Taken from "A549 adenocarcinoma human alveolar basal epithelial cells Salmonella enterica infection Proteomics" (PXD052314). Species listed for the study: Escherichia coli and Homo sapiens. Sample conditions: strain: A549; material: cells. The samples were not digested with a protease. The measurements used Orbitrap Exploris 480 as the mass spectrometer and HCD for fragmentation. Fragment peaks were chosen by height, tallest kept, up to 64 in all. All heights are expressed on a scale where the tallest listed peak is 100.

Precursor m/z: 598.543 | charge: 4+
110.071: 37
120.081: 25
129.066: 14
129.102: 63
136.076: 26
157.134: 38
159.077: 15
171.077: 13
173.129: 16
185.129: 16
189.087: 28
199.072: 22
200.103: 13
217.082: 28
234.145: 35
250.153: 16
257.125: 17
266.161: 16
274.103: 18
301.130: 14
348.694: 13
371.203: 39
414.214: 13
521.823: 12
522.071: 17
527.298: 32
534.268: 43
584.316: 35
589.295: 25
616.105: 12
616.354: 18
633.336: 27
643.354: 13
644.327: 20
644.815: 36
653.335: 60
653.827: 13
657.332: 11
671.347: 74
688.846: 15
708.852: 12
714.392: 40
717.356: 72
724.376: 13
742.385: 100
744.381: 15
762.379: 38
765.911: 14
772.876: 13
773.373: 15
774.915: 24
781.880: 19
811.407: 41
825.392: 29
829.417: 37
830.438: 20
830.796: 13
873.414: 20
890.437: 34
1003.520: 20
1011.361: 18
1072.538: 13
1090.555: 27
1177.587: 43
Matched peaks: H immonium = 110.071 | internal-GA = 129.066 | Y immonium = 136.076 | internal-AI-CO = 157.134 | a2 = 159.077 | internal-AI = 185.129 | internal-SE-CO = 189.087 | internal-SE-H2O = 199.072 | internal-AQ = 200.103 | internal-SE = 217.082 | y2 = 234.145 | internal-GAQ = 257.125 | internal-HK = 266.161 | internal-SEG = 274.103 | internal-YH = 301.130 | y3 = 371.203 | b4 = 414.214 | b5 = 527.298 | y4 = 534.268 | b6 = 584.316 | y10 2+ = 589.295 | y5 = 633.336 | a7 = 643.354 | y11-H2O 2+ = 644.327 | y11-NH3 2+ = 644.815 | b7 = 671.347 | y12 2+ = 688.846 | a8 = 714.392 | y13 2+ = 717.356 | b8-H2O = 724.376 | b8 = 742.385 | y6 = 762.379 | y14-H2O 2+ = 772.876 | y14-H2O 2+ isotope = 773.373 | y14 2+ = 781.880 | b9-H2O = 811.407 | y15 2+ = 825.392 | b9 = 829.417 | y7-NH3 = 873.414 | y7 = 890.437 | y8 = 1003.520 | y9-H2O = 1072.538 | y9 = 1090.555 | y10 = 1177.587
Leading candidate: DARAIGSASEGAQSSLQEVYHKS - confident, 99%
Mods: none | Molecular formula: C99H159N31O38 | Explained intensity: 76% | Source protein: Proteasome subunit alpha type-5 (PSMA5, P28066) | Species: Homo sapiens